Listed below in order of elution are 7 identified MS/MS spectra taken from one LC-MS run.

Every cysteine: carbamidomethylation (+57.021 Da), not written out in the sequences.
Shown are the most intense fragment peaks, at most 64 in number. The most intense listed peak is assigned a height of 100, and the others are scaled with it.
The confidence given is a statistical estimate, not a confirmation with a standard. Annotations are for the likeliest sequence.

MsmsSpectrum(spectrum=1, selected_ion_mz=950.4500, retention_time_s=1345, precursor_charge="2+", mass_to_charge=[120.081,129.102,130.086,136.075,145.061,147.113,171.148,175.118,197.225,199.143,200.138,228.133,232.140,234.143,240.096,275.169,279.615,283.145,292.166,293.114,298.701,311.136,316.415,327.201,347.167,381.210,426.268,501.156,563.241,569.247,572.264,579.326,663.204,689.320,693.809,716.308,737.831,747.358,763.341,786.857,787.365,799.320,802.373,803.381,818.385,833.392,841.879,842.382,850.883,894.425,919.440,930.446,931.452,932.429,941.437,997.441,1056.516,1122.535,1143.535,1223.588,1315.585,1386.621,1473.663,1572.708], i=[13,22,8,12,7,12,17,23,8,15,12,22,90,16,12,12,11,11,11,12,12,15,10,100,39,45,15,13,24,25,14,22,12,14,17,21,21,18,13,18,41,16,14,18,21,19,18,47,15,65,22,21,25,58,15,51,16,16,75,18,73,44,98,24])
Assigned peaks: [(175.118, "y1 +R"), (232.140, "y2 +G"), (347.167, "y3 +D"), (563.241, "y5 +TD"), (747.358, "y7 +AL"), (818.385, "y8 +A"), (919.440, "y9 +T"), (1056.516, "y10 +H"), (1143.535, "y11 +S"), (572.264, "y11++"), (1315.585, "y13 +GD"), (1386.621, "y14 +A"), (693.809, "y14++"), (1473.663, "y15 +S"), (1572.708, "y16 +V"), (786.857, "y16++"), (850.883, "y17++ +Q"), (199.143, "b2 +VV"), (327.201, "b3 +Q"), (426.268, "b4 +V"), (1223.588, "b13"), (841.879, "y17-H2O++"), (842.382, "y17-NH3++"), (171.148, "a2"), (941.437, "parent-NH3++"), (200.138, "int. VQ-CO"), (228.133, "int. VQ"), (787.365, "y16++ M+1")]
Peptide call: VVQVSAGDSHTAALTDDGR picked at isotope +1 - probable
Chemical formula: C77H127N25O31
Measured neutral mass: 1898.885 Da (M+1 peak)

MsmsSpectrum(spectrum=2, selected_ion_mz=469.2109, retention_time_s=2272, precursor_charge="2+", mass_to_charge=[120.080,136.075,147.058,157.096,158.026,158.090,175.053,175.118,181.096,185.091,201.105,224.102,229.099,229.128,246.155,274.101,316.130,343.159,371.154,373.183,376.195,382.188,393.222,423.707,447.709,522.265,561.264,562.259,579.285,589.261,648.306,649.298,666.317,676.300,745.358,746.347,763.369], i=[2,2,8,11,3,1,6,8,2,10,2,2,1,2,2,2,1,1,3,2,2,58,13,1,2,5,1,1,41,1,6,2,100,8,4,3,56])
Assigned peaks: [(175.118, "y1 +R"), (246.155, "y2 +A"), (393.222, "y3 +F"), (522.265, "y4 +E"), (579.285, "y5 +G"), (666.317, "y6 +S"), (763.369, "y7 +P"), (382.188, "y7++"), (175.053, "b1 +[+43.0058]-M"), (158.090, "y1-NH3"), (229.128, "y2-NH3"), (376.195, "y3-NH3"), (562.259, "y5-NH3"), (648.306, "y6-H2O"), (745.358, "y7-H2O"), (746.347, "y7-NH3"), (373.183, "y7-H2O++"), (147.058, "a1"), (157.096, "int. PS-CO"), (185.091, "int. PS"), (274.101, "int. SGE"), (371.154, "int. PSGE"), (589.261, "int. PSGEFA"), (120.080, "Imm-F")]
Peptide call: [+43.0058]-MPSGEFAR - confident
Chemical formula: C39H60N12O13S
Mass error: -5.4 ppm
Measured neutral mass: 936.407 Da

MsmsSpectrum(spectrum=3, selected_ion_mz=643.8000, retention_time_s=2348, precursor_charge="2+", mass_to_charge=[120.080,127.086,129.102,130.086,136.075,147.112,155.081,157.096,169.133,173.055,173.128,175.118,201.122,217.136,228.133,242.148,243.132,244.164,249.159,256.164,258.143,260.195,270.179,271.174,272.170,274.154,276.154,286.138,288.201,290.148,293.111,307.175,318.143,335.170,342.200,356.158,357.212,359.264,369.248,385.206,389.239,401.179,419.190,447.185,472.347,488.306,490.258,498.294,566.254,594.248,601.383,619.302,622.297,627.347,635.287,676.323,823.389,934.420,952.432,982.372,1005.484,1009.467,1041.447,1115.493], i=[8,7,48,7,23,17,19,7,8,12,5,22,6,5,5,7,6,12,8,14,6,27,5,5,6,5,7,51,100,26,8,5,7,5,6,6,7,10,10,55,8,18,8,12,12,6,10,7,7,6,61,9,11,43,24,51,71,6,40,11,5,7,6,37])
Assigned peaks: [(175.118, "y1 +R"), (288.201, "y2 +L"), (490.258, "y4 +SD"), (619.302, "y5 +E"), (676.323, "y6 +G"), (823.389, "y7 +F"), (952.432, "y8 +E"), (1115.493, "y9 +Y"), (335.170, "b2 +[+43.0058]-KY"), (271.174, "y2-NH3"), (934.420, "y8-H2O"), (318.143, "b2-NH3"), (447.185, "b3-NH3"), (594.248, "b4-NH3"), (982.372, "b8-NH3"), (307.175, "a2"), (635.287, "parent-NH3++"), (293.111, "int. YE"), (120.080, "Imm-F"), (136.075, "Imm-Y")]
Peptide call: [+43.0058]-KYEFGESDLR - confident
Chemical formula: C56H83N15O20
Mass error: -6.5 ppm
Measured neutral mass: 1285.585 Da

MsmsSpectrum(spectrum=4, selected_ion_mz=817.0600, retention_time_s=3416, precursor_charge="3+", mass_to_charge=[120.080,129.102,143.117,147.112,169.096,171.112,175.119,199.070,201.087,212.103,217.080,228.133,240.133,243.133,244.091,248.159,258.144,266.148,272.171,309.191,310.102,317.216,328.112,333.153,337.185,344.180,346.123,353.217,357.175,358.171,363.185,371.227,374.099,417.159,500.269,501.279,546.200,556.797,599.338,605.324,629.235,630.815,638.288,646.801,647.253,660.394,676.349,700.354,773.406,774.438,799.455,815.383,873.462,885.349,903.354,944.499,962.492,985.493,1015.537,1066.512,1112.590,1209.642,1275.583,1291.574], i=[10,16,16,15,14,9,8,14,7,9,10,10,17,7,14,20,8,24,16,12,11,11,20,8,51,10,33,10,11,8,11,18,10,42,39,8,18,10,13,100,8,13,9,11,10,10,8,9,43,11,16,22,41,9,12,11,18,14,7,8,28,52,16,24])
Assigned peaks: [(147.112, "y1 +K"), (248.159, "y2 +T"), (363.185, "y3 +D"), (873.462, "y9"), (944.499, "y10 +A"), (1015.537, "y11 +A"), (1112.590, "y12 +P"), (556.797, "y12++"), (1209.642, "y13 +P"), (605.324, "y13++"), (773.406, "y17++"), (129.102, "y1-H2O"), (240.133, "int. PAA"), (266.148, "int. PPA"), (337.185, "int. PPAA"), (353.217, "int. APAL"), (358.171, "int. TQQ"), (417.159, "int. SEAE")]
Peptide call: [+43.0058]-SSEAETQQPPAAPPAAPALSAADTK - probable
Chemical formula: C103H165N29O40
Mass error: -7.6 ppm
Measured neutral mass: 2448.158 Da

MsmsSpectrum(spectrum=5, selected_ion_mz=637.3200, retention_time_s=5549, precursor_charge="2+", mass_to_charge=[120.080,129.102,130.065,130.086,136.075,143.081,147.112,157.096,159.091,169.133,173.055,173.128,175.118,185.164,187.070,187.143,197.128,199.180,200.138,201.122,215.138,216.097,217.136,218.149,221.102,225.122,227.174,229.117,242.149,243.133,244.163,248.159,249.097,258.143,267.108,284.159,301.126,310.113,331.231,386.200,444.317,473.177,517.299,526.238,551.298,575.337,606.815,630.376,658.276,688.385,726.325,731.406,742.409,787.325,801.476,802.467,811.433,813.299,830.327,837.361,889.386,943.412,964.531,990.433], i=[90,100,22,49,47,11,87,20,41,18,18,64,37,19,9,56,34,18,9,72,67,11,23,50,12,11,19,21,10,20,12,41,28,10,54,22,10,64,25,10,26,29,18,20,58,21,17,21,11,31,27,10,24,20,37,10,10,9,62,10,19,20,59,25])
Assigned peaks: [(147.112, "y1 +K"), (218.149, "y2 +A"), (331.231, "y3 +L"), (444.317, "y4 +I"), (688.385, "y6 +ED"), (801.476, "y7 +L"), (964.531, "y8 +Y"), (551.298, "y9++ +H"), (173.055, "b1 +[+43.0058]-E"), (310.113, "b2 +H"), (473.177, "b3 +Y"), (830.327, "b6 +LED"), (943.412, "b7 +I"), (129.102, "y1-H2O"), (130.086, "y1-NH3"), (200.138, "y2-H2O"), (201.122, "y2-NH3"), (136.075, "Imm-Y")]
Peptide call: [+43.0058]-EHYLEDILAK - confident
Chemical formula: C57H88N14O19
Mass error: -7.5 ppm
Measured neutral mass: 1272.625 Da

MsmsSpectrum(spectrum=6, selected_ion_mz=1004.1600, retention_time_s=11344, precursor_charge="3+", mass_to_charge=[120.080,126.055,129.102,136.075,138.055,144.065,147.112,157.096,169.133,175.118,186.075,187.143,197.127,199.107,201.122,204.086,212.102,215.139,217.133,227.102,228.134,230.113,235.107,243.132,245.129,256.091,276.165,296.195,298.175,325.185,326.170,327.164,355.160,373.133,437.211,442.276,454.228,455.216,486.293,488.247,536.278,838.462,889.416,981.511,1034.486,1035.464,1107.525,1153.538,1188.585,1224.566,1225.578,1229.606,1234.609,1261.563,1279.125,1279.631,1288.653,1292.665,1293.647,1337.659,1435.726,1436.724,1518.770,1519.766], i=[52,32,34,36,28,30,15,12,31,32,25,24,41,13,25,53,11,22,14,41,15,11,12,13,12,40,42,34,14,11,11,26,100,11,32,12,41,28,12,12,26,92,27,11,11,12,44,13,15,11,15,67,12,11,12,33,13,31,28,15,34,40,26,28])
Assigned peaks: [(175.118, "y1 +R"), (276.165, "y2 +T"), (488.247, "y4 +PD"), (1153.538, "y10"), (1224.566, "y11 +A"), (1337.659, "y12 +L"), (1436.724, "y13 +V"), (1107.525, "y20++"), (1229.606, "y22++ +PF"), (1279.125, "y23++ +V"), (256.091, "b2 +[+43.0058]-DP"), (355.160, "b3 +V"), (454.228, "b4 +V"), (1034.486, "y9-H2O"), (1035.464, "y9-NH3"), (327.164, "a3"), (296.195, "int. PVV"), (120.080, "Imm-F"), (136.075, "Imm-Y"), (1225.578, "y11 M+1"), (1279.631, "y23++ M+1")]
Peptide call: [+43.0058]-DPVVVPFPTMTFAEVLATYGTDKPDTR - probable
Chemical formula: C136H208N32O43S
Mass error: -7.0 ppm
Measured neutral mass: 3009.458 Da

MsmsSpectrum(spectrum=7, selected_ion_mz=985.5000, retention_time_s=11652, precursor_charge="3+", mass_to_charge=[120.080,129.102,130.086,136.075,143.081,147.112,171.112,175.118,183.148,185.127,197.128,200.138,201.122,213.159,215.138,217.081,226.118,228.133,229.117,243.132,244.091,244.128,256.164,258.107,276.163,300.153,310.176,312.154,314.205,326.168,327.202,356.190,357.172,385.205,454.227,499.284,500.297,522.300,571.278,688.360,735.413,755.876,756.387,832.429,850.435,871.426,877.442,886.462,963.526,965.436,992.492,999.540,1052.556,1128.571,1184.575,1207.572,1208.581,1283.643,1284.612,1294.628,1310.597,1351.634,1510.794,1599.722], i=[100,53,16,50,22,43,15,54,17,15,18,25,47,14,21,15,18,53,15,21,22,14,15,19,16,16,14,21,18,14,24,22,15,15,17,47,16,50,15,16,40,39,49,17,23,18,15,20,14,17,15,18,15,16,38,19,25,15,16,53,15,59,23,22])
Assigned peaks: [(175.118, "y1 +R"), (276.163, "y2 +T"), (522.300, "y4 +FV"), (735.413, "y6 +NV"), (850.435, "y7 +D"), (963.526, "y8 +L"), (1207.572, "y10 +ED"), (1294.628, "y11 +S"), (1351.634, "y12 +G"), (228.133, "b2 +NL"), (356.190, "b3 +Q"), (832.429, "y7-H2O"), (1128.571, "y20-H2O++"), (200.138, "a2"), (300.153, "int. VAE"), (120.080, "Imm-F"), (136.075, "Imm-Y"), (1208.581, "y10 M+1")]
Peptide call: NLQPNLYVVAELFTGSEDLDNVFVTR picked at isotope +1 - probable
Chemical formula: C133H205N33O43
Measured neutral mass: 2953.478 Da (M+1 peak)

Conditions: Organism of origin: Homo sapiens. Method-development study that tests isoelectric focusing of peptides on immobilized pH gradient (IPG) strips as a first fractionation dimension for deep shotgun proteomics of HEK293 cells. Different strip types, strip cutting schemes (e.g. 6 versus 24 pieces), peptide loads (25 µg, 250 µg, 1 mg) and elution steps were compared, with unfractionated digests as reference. Conditions of this sample: run type: fraction series; strain: HEK293; material: cells; dose: 1 mg peptide; fraction: 01. The proteins were cleaved with trypsin. Ion dissociation was performed by HCD.